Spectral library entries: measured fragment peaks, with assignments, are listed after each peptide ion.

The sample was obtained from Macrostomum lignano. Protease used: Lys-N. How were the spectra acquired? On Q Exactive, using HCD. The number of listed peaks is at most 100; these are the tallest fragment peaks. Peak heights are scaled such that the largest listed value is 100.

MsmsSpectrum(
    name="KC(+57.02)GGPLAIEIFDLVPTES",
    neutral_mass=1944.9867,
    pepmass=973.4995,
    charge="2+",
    mz=[101.071, 102.056, 106.050, 110.072, 116.071, 120.081, 129.103, 136.076, 155.082, 157.134, 159.092, 169.097, 169.134, 171.113, 178.053, 181.097, 183.149, 184.073, 185.129, 197.129, 199.072, 199.108, 201.124, 203.103, 211.145, 213.087, 215.140, 217.082, 226.119, 229.118, 231.098, 235.093, 241.082, 243.135, 261.160, 263.103, 282.145, 282.182, 284.125, 300.156, 302.098, 310.140, 314.172, 318.130, 325.187, 328.118, 328.150, 336.140, 346.124, 346.161, 356.219, 376.187, 396.225, 397.172, 399.221, 403.176, 415.183, 427.254, 433.193, 457.225, 463.742, 475.255, 485.220, 487.220, 489.271, 505.231, 509.310, 520.285, 524.309, 532.261, 556.255, 613.313, 618.315, 638.350, 651.332, 651.835, 656.354, 669.340, 684.351, 689.354, 717.383, 748.878, 751.437, 783.418, 797.435, 896.505, 899.487, 911.464, 926.478, 1039.562, 1173.570, 1186.631, 1187.634, 1301.659, 1386.749, 1400.723, 1414.741, 1485.814, 1496.797, 1513.811],
    y=[1, 4, 2, 2, 1, 9, 12, 3, 1, 1, 2, 1, 1, 18, 1, 18, 2, 1, 2, 2, 2, 32, 2, 3, 1, 2, 3, 24, 1, 2, 16, 11, 3, 5, 1, 4, 2, 2, 2, 2, 1, 27, 1, 6, 1, 2, 19, 13, 3, 2, 1, 7, 4, 2, 2, 1, 12, 1, 100, 1, 6, 1, 2, 1, 1, 4, 2, 3, 1, 4, 4, 5, 3, 1, 3, 4, 1, 3, 12, 2, 1, 1, 1, 1, 12, 1, 1, 1, 12, 7, 1, 2, 2, 10, 2, 2, 5, 2, 1, 15],
    ann=["", "immonium E", "y1", "", "", "immonium F", "", "", "int GP", "int LA-CO", "", "", "int VP-CO", "int PT-CO", "", "int PT-H2O", "int PL-CO", "", "int LA", "int VP", "", "int PT", "int DL-CO", "int TE-CO", "int PL", "int TE-H2O", "int IE-CO", "y2-H2O", "", "int DL", "int TE", "y2", "", "int IE", "int IF", "int FD", "", "int PLA", "", "", "", "int PTE-H2O", "int AIE", "y3-H2O", "int GGPL", "", "int PTE", "y3", "", "", "int IEI", "int IFD", "", "", "", "b4", "y4-H2O", "int LAIE", "y4", "", "b9++", "int FDLV", "", "", "int IFDL", "int EIFD", "", "b10++", "int PLAIE", "y5", "", "b6", "", "", "b12++", "b12++ isotope", "a7", "", "b7", "", "", "", "", "", "b8", "", "", "", "b9", "b10", "", "b11", "b11 isotope", "b12", "a13", "", "b13", "a14", "b14-NH3", "b14"]
)
Chance of being right: 99%

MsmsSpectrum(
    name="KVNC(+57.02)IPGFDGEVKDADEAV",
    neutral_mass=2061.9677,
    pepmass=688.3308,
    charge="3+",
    mz=[101.072, 102.056, 110.072, 116.071, 118.087, 120.081, 129.103, 130.050, 133.043, 136.076, 143.118, 147.077, 155.082, 157.134, 159.077, 159.092, 160.043, 166.087, 171.113, 172.108, 178.054, 179.049, 180.049, 182.081, 183.150, 184.073, 185.129, 187.072, 187.108, 189.124, 195.113, 197.165, 201.088, 201.124, 209.578, 210.026, 215.139, 217.082, 226.119, 228.171, 244.129, 245.077, 246.127, 253.119, 274.122, 274.156, 275.081, 297.156, 302.099, 302.150, 313.188, 315.167, 316.114, 325.187, 342.214, 343.162, 345.105, 374.150, 387.152, 388.165, 396.225, 412.183, 417.177, 430.194, 431.141, 458.189, 474.199, 485.216, 502.245, 507.292, 511.252, 524.320, 529.262, 541.226, 559.237, 570.307, 587.335, 598.302, 603.242, 612.262, 615.330, 630.272, 658.307, 702.309, 715.325, 729.336, 732.443, 747.353, 769.405, 803.472, 873.413, 916.481, 967.405, 1016.468, 1031.505, 1131.497, 1217.564, 1260.540, 1316.633, 1331.574],
    y=[8, 26, 11, 8, 100, 47, 73, 8, 6, 19, 14, 6, 12, 6, 6, 5, 4, 4, 6, 4, 51, 8, 16, 13, 8, 5, 6, 10, 5, 42, 4, 9, 5, 4, 8, 8, 4, 4, 5, 8, 5, 10, 4, 8, 5, 5, 19, 11, 13, 6, 4, 8, 7, 5, 6, 5, 5, 6, 5, 22, 4, 6, 29, 12, 5, 8, 4, 4, 7, 5, 4, 10, 11, 6, 12, 6, 27, 14, 14, 4, 51, 8, 6, 11, 7, 4, 5, 5, 11, 4, 11, 4, 5, 4, 5, 8, 9, 9, 9, 5],
    ann=["", "immonium E", "", "", "y1", "immonium F", "", "", "immonium C(cam)", "", "", "", "", "", "", "", "", "", "y2-H2O", "", "", "", "", "", "", "", "", "", "", "y2", "", "", "", "", "", "", "", "", "", "b2", "", "", "", "", "", "", "", "", "int DGE", "int PGF", "", "int KDA", "int ADE", "b3-NH3", "b3", "", "", "int VNC(+57.02)", "int ADEA", "int NC(+57.02)I", "", "", "int PGFD", "int KDAD", "int DADE", "", "int PGFDG", "b4-NH3", "b4", "", "", "", "", "", "", "", "a5", "b5-NH3", "int PGFDGE", "", "b5", "", "", "", "", "y7-H2O", "", "y7", "b7", "", "b16++", "b8", "", "", "b9", "", "b11", "", "b12", ""]
)
Chance of being right: 99%

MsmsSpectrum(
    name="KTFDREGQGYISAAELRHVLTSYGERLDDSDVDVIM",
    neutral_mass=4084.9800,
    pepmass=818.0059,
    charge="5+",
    mz=[102.056, 104.053, 120.081, 129.103, 133.032, 136.076, 148.061, 150.059, 178.054, 185.165, 187.108, 213.160, 215.103, 215.139, 230.151, 263.143, 330.130, 417.162, 481.740, 492.247, 510.250, 569.776, 577.784, 583.271, 591.781, 634.327, 639.813, 648.323, 687.350, 691.841, 718.355, 720.373, 727.361, 758.068, 786.081, 791.750, 799.408, 808.753, 809.421, 814.759, 820.762, 827.398, 827.908, 828.163, 828.415, 849.924, 850.176, 873.927, 874.176, 874.426, 878.429, 878.680, 878.930, 903.444, 903.695, 916.399, 922.089, 922.420, 923.442, 927.454, 927.701, 927.950, 931.955, 932.204, 932.454, 989.503, 1007.499, 1030.519, 1036.510, 1065.028, 1065.208, 1078.516, 1080.563, 1094.528, 1101.028, 1102.461, 1103.554, 1103.885, 1108.530, 1128.202, 1133.230, 1136.549, 1165.231, 1170.904, 1182.555, 1193.908, 1199.570, 1203.923, 1215.581, 1236.265, 1236.598, 1242.269, 1272.123, 1275.286, 1352.568, 1453.604],
    y=[5, 20, 7, 65, 21, 15, 6, 77, 7, 7, 19, 5, 22, 4, 4, 85, 4, 3, 4, 4, 6, 3, 13, 6, 27, 8, 3, 28, 9, 7, 3, 9, 5, 10, 3, 4, 4, 4, 4, 5, 4, 5, 6, 7, 11, 4, 4, 4, 14, 12, 32, 64, 62, 6, 4, 3, 4, 10, 4, 7, 19, 27, 42, 88, 100, 3, 4, 6, 8, 3, 6, 5, 4, 3, 3, 8, 5, 18, 7, 4, 4, 6, 7, 36, 4, 5, 15, 5, 25, 5, 15, 92, 7, 6, 4, 6],
    ann=["immonium E", "immonium M", "immonium F", "", "", "immonium Y", "", "y1", "", "", "", "", "", "", "b2", "y2", "int DVD", "int DSDV", "b8++", "b4", "b9++", "", "", "b10-NH3++", "b10++", "", "b11-NH3++", "b11++", "b18+++", "b12++", "b13-H2O++", "b19+++", "b13++", "b20+++", "", "b21+++", "", "", "", "", "b22+++", "b15++", "", "", "", "", "", "", "", "", "y23+++", "", "", "", "", "", "", "", "", "", "", "", "", "", "", "", "", "b18++", "", "", "b28+++", "", "", "", "", "", "b29+++", "y30+++", "", "", "", "", "", "b31+++", "b10", "", "", "b32+++", "", "", "", "b33+++", "", "b34+++", "", ""]
)
Chance of being right: 99%